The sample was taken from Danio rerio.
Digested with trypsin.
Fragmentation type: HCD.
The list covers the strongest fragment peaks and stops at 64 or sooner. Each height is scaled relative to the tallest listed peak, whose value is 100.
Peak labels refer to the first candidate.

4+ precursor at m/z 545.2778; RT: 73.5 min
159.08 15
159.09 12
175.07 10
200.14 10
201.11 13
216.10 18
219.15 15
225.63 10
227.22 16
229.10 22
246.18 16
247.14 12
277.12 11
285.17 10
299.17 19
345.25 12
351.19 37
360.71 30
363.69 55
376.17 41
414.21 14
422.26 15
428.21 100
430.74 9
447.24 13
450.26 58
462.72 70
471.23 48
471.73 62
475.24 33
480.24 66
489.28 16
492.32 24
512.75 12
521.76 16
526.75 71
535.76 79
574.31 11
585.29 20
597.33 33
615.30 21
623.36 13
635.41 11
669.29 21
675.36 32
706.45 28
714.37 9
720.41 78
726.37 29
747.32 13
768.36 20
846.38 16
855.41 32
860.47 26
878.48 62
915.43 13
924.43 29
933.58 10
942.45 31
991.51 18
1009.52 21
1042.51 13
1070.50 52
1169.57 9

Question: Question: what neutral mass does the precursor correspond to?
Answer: The expression (m/z − 1.00728) × 4 evaluates to 2177.082 Da.

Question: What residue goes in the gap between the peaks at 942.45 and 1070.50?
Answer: For a gap of 128.05, the match is glutamine (Q), with residue mass 128.06.

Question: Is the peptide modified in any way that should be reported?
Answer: No reportable modification.

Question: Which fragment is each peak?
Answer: 159.08 is GT internal | 201.11 is PM-CO internal | 216.10 is SQ internal | 219.15 is VF-CO internal | 225.63 is b(4)++ | 229.10 is PM internal | 246.18 is y(2)+ | 247.14 is VF internal | 277.12 is FE internal | 299.17 is b(5)++ | 345.25 is y(3)+ | 351.19 is b(3)+ | 360.71 is y(6)++ | 363.69 is b(6)++ | 376.17 is PMF internal | 422.26 is a(4)+ | 428.21 is b(7)++ | 430.74 is y(8)-H2O++ | 450.26 is b(4)+ | 462.72 is b(8)-H2O++ | 471.73 is b(8)++ | 475.24 is PMFV internal | 492.32 is y(4)+ | 526.75 is b(9)-H2O++ | 535.76 is b(9)++ | 574.31 is PMFVV internal | 585.29 is b(10)++ | 597.33 is b(5)+ | 623.36 is y(5)+ | 720.41 is y(6)+ | 726.37 is b(6)+ | 855.41 is b(7)+ | 860.47 is y(8)-H2O+ | 878.48 is y(8)+ | 924.43 is b(8)-H2O+ | 942.45 is b(8)+ | 991.51 is y(9)-H2O+ | 1009.52 is y(9)+ | 1042.51 is a(9)+ | 1070.50 is b(9)+ | 1169.57 is b(10)+

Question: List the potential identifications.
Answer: RGHVFEESQVMGTPMFVVK [99%]

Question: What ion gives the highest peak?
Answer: m/z 428.21 is b(7)++: the first 7 residues (RGHVFEE), charge 2+.

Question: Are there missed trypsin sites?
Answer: 1, namely after R1.

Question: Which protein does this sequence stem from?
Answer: Elongation factor 2b (eef2b, Q6P3J5), residues 767 to 785.